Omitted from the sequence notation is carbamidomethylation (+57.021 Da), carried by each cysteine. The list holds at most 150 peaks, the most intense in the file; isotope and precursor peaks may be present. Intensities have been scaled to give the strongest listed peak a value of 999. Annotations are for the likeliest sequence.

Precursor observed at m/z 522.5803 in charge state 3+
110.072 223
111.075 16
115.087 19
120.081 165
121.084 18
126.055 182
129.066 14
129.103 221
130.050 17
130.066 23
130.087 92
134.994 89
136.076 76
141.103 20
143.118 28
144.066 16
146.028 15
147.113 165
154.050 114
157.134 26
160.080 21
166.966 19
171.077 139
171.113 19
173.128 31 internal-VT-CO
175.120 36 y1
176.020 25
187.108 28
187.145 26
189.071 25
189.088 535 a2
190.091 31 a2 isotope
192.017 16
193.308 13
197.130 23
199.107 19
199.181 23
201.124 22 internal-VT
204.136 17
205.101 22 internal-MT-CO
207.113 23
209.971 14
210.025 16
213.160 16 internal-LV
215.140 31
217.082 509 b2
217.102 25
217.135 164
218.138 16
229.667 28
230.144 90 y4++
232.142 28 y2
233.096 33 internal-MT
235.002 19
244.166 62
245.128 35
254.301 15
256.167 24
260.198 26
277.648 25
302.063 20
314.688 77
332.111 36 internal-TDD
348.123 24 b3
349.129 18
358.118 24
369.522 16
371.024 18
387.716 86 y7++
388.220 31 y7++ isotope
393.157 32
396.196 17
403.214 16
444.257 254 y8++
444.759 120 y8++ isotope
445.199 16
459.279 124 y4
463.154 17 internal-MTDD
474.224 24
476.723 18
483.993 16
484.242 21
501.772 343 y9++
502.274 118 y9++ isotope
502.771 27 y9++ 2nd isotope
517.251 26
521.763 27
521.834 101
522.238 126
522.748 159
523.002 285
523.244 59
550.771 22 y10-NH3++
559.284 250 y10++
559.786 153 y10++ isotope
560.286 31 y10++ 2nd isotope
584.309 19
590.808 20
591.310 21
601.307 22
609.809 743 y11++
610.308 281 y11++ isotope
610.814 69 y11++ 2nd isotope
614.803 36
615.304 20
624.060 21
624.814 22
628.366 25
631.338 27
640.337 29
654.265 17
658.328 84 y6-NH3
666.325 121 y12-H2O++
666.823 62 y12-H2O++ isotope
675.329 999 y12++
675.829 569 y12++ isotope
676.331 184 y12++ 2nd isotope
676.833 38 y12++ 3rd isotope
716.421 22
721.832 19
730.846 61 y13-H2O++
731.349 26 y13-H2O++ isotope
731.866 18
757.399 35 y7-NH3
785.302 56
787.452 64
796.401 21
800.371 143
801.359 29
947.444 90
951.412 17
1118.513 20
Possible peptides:
1. SEMTDDLVTDARGR (confidence 99%)
Chemical formula: C61H104N20O26S | Precursor error: +2.5 ppm | Share of listed intensity explained: 59% | Organism: Mus musculus | Neutral mass: 1564.719 Da

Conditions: This sample is of Mus musculus origin. Protein cleavage by trypsin. Fragmentation: HCD; instrument: Q Exactive.